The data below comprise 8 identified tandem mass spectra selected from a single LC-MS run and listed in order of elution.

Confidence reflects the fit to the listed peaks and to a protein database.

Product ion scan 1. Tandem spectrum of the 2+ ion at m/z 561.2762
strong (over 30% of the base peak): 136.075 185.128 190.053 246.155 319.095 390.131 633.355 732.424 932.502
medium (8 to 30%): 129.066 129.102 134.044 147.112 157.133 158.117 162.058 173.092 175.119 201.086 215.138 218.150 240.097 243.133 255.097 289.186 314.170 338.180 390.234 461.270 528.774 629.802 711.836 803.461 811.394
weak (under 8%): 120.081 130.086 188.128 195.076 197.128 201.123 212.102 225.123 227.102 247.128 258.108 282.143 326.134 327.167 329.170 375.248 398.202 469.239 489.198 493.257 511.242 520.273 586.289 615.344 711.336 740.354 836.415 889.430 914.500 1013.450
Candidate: [Acetyl]-M[Oxidation]EAVATATAAK [near certain, 99%]
Bond coverage: 9 of 10
Annotation: 129.10 = y1-H2O; 130.09 = y1-NH3; 147.11 = y1; 162.06 = a1; 173.09 = int AT; 190.05 = b1; 201.09 = int EA; 201.12 = y2-NH3; 218.15 = y2; 255.10 = b2-CH4SO; 289.19 = y3; 319.10 = b2; 326.13 = b3-CH4SO; 390.13 = b3; 390.23 = y4; 461.27 = y5; 489.20 = b4; 615.34 = y7-H2O; 633.36 = y7; 732.42 = y8; 803.46 = y9; 914.50 = y10-H2O; 932.50 = y10

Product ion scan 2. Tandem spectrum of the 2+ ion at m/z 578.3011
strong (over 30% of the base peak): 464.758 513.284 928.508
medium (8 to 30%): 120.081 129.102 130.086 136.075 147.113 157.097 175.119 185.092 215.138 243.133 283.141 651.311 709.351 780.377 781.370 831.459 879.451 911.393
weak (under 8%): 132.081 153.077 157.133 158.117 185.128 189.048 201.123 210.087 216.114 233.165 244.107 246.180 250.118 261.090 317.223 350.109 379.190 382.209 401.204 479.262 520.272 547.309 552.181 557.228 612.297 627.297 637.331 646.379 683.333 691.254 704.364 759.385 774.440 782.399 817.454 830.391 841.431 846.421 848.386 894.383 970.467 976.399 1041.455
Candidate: [Carbamyl]-SPPGQVTEAVK [near certain, 99%]
Bond coverage: 9 of 10
Annotation: 129.10 = y1-H2O; 130.09 = y1-NH3; 147.11 = y1; 201.12 = int VT; 210.09 = b2-H2O; 246.18 = y2; 283.14 = int PGQ; 317.22 = y3; 382.21 = int PGQV; 401.20 = int VTEA; 464.76 = y9(2+); 479.26 = int PPGQV; 513.28 = y10(2+); 547.31 = y5; 612.30 = int PGQVTE; 646.38 = y6; 774.44 = y7; 831.46 = y8; 928.51 = y9

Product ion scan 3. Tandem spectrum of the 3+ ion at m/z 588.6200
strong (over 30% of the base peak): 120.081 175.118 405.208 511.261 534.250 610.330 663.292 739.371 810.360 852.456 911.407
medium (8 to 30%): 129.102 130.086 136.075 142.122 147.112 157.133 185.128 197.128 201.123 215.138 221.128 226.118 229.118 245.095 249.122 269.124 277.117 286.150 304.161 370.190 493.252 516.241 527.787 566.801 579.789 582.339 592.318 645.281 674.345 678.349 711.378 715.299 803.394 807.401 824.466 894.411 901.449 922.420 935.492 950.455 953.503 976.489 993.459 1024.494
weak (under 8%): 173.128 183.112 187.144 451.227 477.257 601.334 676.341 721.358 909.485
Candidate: ERPQVELTFEETER picked at isotope +1 [very likely, 90%]
Bond coverage: 11 of 13
Annotation: 120.08 = imm. F; 175.12 = y1; 187.14 = int LT-CO; 197.13 = int LT-H2O; 201.12 = int VE-CO; 215.14 = int LT; 221.13 = int TF-CO; 226.12 = int PQ; 229.12 = int VE; 249.12 = int TF; 269.12 = b2-NH3; 277.12 = int FE; 286.15 = b2; 304.16 = y2; 370.19 = b6(2+); 405.21 = y3; 477.26 = b8(2+); 493.25 = b4-H2O; 511.26 = b4; 516.24 = y4-H2O; 534.25 = y4; 592.32 = b5-H2O; 610.33 = b5; 645.28 = y5-H2O; 663.29 = y5; 711.38 = a6; 721.36 = b6-H2O; 739.37 = b6; 810.36 = y6; 824.47 = a7; 852.46 = b7; 911.41 = y7; 935.49 = b8-H2O; 953.50 = b8; 1024.49 = y8

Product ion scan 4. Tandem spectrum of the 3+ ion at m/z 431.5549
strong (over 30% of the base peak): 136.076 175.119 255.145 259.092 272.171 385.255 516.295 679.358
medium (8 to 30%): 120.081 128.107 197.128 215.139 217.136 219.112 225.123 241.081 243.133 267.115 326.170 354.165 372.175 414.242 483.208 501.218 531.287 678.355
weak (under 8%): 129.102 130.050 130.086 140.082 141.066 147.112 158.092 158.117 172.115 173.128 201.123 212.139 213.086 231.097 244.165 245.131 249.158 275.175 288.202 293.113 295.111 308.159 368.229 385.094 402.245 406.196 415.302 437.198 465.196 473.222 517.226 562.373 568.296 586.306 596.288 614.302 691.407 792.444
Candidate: ELEEIYMLPR [near certain, 99%]
Bond coverage: 8 of 9
Annotation: 136.08 = imm. Y; 158.09 = y1-NH3; 175.12 = y1; 215.14 = a2; 217.14 = int ML-CO; 225.12 = b2-H2O; 231.10 = int EE-CO; 241.08 = int EE-H2O; 243.13 = b2; 245.13 = int ML; 255.15 = y2-NH3; 259.09 = int EE; 267.12 = int YM-CO; 272.17 = y2; 295.11 = int YM; 354.17 = b3-H2O; 368.23 = y3-NH3; 372.18 = b3; 385.26 = y3; 406.20 = int EIY; 473.22 = a4; 483.21 = b4-H2O; 501.22 = b4; 516.30 = y4; 586.31 = a5; 596.29 = b5-H2O; 614.30 = b5; 679.36 = y5; 792.44 = y6

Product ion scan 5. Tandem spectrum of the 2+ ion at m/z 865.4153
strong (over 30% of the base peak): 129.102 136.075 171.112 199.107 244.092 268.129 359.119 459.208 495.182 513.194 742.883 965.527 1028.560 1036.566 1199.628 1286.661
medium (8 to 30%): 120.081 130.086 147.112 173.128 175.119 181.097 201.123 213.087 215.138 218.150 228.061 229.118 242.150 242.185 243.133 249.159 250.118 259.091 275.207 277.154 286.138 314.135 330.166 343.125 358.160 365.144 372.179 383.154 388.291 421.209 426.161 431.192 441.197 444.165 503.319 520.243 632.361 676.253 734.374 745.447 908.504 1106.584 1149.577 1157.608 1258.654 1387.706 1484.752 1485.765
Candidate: [Carbamyl]-SDPTSYAGYIEDLKK [near certain, 99%]
Bond coverage: 13 of 14
Annotation: 129.10 = y1-H2O; 130.09 = y1-NH3; 136.08 = imm. Y; 147.11 = y1; 171.11 = int PT-CO; 181.10 = int PT-H2O; 199.11 = int PT; 201.12 = int DL-CO; 213.09 = int DP; 215.14 = int IE-CO; 228.06 = b2-H2O; 229.12 = int DL; 242.19 = int LK; 243.13 = int IE; 249.16 = int YI-CO; 268.13 = int PTS-H2O; 275.21 = y2; 277.15 = int YI; 286.14 = int PTS; 314.14 = int DPT; 343.13 = b3; 358.16 = int IED; 388.29 = y3; 426.16 = b4-H2O; 503.32 = y4; 513.19 = b5-H2O; 520.24 = int PTSYA; 632.36 = y5; 676.25 = b6-H2O; 734.37 = y13-NH3(2+); 742.88 = y13(2+); 745.45 = y6; 908.50 = y7; 965.53 = y8; 1036.57 = y9; 1199.63 = y10; 1286.66 = y11; 1387.71 = y12; 1484.75 = y13; 1485.77 = y13 M+1

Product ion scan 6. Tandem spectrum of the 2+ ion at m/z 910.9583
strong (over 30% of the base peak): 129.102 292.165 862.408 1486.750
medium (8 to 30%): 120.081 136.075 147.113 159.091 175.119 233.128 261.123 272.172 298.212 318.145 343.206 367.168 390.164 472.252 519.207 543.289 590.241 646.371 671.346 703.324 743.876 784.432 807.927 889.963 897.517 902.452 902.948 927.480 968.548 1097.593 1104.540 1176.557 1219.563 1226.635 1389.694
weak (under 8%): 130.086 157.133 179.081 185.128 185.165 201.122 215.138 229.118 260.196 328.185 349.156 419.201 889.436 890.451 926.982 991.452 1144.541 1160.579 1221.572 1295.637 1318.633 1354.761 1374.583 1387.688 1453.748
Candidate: [Carbamyl]-YKPYEEALLQAEAPR [near certain, 99%]
Bond coverage: 14 of 14
Annotation: 136.08 = imm. Y; 157.13 = int AL-CO; 175.12 = y1; 179.08 = a1; 185.13 = int AL; 233.13 = int PY-CO; 261.12 = int PY; 272.17 = y2; 298.21 = int ALL; 318.15 = b2-NH3; 343.21 = y3; 390.16 = int PYE; 472.25 = y4; 519.21 = int PYEE; 543.29 = y5; 590.24 = int PYEEA; 671.35 = y6; 703.32 = int PYEEAL; 743.88 = y13(2+); 784.43 = y7; 807.93 = y14(2+); 897.52 = y8; 902.45 = p-NH3(2+); 902.95 = p-NH3(2+) M+1; 968.55 = y9; 1097.59 = y10; 1226.64 = y11; 1389.69 = y12; 1486.75 = y13

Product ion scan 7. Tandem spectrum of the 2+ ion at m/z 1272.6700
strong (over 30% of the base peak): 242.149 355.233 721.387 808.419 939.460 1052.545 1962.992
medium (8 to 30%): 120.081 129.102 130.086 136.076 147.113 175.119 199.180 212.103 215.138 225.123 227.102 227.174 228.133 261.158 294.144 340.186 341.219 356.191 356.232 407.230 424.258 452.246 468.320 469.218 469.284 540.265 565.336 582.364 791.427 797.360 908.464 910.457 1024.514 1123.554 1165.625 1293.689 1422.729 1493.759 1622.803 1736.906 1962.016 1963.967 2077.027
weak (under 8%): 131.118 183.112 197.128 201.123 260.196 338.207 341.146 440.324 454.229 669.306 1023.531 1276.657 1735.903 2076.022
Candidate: LQLLNPEIEAEQILMSPNSYIK picked at isotope +1 [very likely, 90%]
Bond coverage: 15 of 21
Annotation: 129.10 = y1-H2O; 130.09 = y1-NH3; 136.08 = imm. Y; 147.11 = y1; 199.18 = int LL-CO; 212.10 = int NP; 225.12 = b2-NH3; 227.10 = int PE; 227.17 = int LL; 228.13 = int LN; 242.15 = b2; 260.20 = y2; 338.21 = b3-NH3; 340.19 = int PEI; 341.15 = int NPE; 341.22 = int LLN; 355.23 = b3; 440.32 = a4; 454.23 = int LNPE; 468.32 = b4; 540.27 = int PEIEA; 565.34 = b5-NH3; 582.36 = b5; 669.31 = int PEIEAE; 721.39 = y6; 791.43 = b7-NH3; 808.42 = y7; 939.46 = y8; 1052.55 = y9; 1165.63 = y10; 1276.66 = y11-NH3; 1293.69 = y11; 1422.73 = y12; 1493.76 = y13; 1622.80 = y14; 2076.02 = y18; 2077.03 = y18 M+1

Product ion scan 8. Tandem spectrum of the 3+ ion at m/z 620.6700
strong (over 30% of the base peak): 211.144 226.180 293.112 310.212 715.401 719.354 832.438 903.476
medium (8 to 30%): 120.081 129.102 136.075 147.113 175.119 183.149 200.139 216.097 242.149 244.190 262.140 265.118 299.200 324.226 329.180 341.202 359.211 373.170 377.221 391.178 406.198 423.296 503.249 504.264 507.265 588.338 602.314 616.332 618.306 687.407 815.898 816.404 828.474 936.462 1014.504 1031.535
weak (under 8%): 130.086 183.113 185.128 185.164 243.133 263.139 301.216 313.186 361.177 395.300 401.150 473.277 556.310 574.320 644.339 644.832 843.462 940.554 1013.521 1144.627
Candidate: YELPLVIQALTNIEDK picked at isotope +1 [very likely, 90%]
Bond coverage: 14 of 15
Annotation: 129.10 = y1-H2O; 130.09 = y1-NH3; 136.08 = imm. Y; 147.11 = y1; 183.15 = int LP-CO; 185.13 = int AL; 211.14 = int LP; 216.10 = int TN; 242.15 = int IQ; 243.13 = int EL; 262.14 = y2; 265.12 = a2; 293.11 = b2; 310.21 = int PLV; 313.19 = int IQA; 324.23 = int LPL; 329.18 = int LTN; 373.17 = y3-H2O; 391.18 = y3; 406.20 = b3; 423.30 = int LPLV; 503.25 = b4; 504.26 = y4; 507.27 = y9-H2O(2+); 588.34 = a5; 616.33 = b5; 618.31 = y5; 687.41 = a6; 715.40 = b6; 719.35 = y6; 828.47 = b7; 832.44 = y7; 903.48 = y8; 1013.52 = y9-H2O; 1014.50 = y9-NH3; 1031.54 = y9; 1144.63 = y10

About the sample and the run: The sample derives from Homo sapiens. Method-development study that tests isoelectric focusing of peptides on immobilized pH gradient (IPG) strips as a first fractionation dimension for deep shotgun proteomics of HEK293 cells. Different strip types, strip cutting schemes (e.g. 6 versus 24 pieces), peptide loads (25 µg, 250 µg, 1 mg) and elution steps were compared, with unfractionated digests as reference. Sample details: run type: fraction series; strain: HEK293; material: cells; dose: 250 µg peptide; fraction: 02. Proteins were cut into peptides with trypsin. Which fragmentation method? HCD.